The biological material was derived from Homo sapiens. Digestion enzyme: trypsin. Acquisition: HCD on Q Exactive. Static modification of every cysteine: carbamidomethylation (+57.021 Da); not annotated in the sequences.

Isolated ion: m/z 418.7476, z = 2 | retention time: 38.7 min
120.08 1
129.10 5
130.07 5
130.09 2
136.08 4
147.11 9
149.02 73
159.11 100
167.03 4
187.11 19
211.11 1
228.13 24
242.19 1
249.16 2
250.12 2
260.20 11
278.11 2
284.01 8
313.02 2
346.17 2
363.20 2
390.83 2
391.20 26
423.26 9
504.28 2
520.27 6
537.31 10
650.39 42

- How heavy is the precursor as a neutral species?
  835.481 Da, where the mass equals 2 times (m/z − 1.00728).

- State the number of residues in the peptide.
  Residue count: 7.

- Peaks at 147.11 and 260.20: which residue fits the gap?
  They sit 113.09 apart, and that matches leucine or isoleucine (L/I) (residue mass 113.08).

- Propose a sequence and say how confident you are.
  SVLNYLK
P(correct): 99%

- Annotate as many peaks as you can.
  159.11 [a2], 650.39 [y5], 391.20 [internal LNY], 228.13 [internal LN], 187.11 [b2], 260.20 [y2], 537.31 [y4], 147.11 [y1], 423.26 [y3], 520.27 [y4-NH3], 129.10 [y1-H2O], 136.08 [immonium Y], 130.09 [y1-NH3], 278.11 [internal NY], 250.12 [internal NY-CO], 504.28 [internal LNYL], 242.19 [y2-H2O]

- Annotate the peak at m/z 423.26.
  The signal at m/z 423.26 is annotated y3: the last 3 residues (YLK), charge 1+.